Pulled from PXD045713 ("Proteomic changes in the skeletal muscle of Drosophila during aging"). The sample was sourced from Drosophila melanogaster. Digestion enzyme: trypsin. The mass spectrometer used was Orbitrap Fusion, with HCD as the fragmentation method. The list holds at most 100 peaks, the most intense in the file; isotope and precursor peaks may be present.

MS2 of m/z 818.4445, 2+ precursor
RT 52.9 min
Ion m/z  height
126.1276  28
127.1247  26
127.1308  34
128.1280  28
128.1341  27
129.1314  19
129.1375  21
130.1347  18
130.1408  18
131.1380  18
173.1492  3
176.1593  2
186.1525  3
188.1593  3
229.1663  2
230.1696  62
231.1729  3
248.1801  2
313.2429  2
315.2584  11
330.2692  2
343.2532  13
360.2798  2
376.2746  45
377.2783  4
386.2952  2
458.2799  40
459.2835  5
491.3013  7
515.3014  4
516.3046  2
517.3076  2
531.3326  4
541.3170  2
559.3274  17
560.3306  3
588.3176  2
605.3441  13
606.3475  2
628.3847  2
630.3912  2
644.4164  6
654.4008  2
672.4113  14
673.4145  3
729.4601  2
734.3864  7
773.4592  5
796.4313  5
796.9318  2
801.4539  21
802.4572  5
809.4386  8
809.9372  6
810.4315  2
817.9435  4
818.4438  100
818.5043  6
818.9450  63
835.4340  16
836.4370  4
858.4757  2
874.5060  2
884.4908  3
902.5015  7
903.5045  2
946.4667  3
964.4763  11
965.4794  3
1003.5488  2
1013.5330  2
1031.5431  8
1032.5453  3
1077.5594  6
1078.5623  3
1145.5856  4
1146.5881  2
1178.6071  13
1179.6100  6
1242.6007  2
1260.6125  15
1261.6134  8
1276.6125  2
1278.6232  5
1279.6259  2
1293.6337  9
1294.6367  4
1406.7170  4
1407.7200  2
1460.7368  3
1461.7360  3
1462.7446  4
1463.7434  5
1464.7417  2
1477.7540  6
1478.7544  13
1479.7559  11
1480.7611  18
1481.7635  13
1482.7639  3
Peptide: [+229.1629]-LDTLETENDK[+229.1629], high
PTMs: a TMT 6/10/11-plex tag on the N-terminus and a TMT 6/10/11-plex tag on K10
Bonds covered: 9 of 9
Organism: Drosophila melanogaster
Peak assignments: [(818.4438, "precursor(2+)"), (818.9450, "precursor(2+) isotope"), (230.1696, "tag ion"), (376.2746, "y1"), (458.2799, "b2"), (127.1308, "reporter ion"), (128.1280, "reporter ion"), (126.1276, "reporter ion"), (128.1341, "reporter ion"), (127.1247, "reporter ion"), (129.1375, "reporter ion"), (801.4539, "b5"), (129.1314, "reporter ion"), (130.1347, "reporter ion"), (131.1380, "reporter ion"), (130.1408, "reporter ion"), (559.3274, "b3"), (835.4340, "y5"), (1260.6125, "b9"), (672.4113, "b4"), (343.2532, "b1"), (1178.6071, "y8"), (605.3441, "y3"), (315.2584, "a1"), (964.4763, "y6"), (1293.6337, "y9"), (809.4386, "precursor-18(2+)"), (1031.5431, "b7"), (1261.6134, "b9 isotope"), (734.3864, "y4"), (902.5015, "b6"), (491.3013, "y2"), (809.9372, "precursor-18(2+) isotope"), (644.4164, "a4"), (1077.5594, "y7"), (1179.6100, "y8 isotope"), (802.4572, "b5 isotope"), (459.2835, "b2 isotope"), (773.4592, "a5"), (531.3326, "a3"), (1145.5856, "b8"), (836.4370, "y5 isotope"), (377.2783, "y1 isotope"), (1294.6367, "y9 isotope"), (1032.5453, "b7 isotope"), (884.4908, "b6-18"), (673.4145, "b4 isotope"), (1078.5623, "y7 isotope"), (965.4794, "y6 isotope"), (231.1729, "tag ion isotope"), (560.3306, "b3 isotope"), (946.4667, "y6-18"), (1013.5330, "b7-18"), (1003.5488, "a7"), (903.5045, "b6 isotope"), (654.4008, "b4-18"), (541.3170, "b3-18"), (606.3475, "y3 isotope"), (874.5060, "a6"), (1146.5881, "b8 isotope"), (588.3176, "y3-17"), (1242.6007, "b9-18"), (810.4315, "precursor-18(2+) 2nd isotope"), (1276.6125, "y9-17")]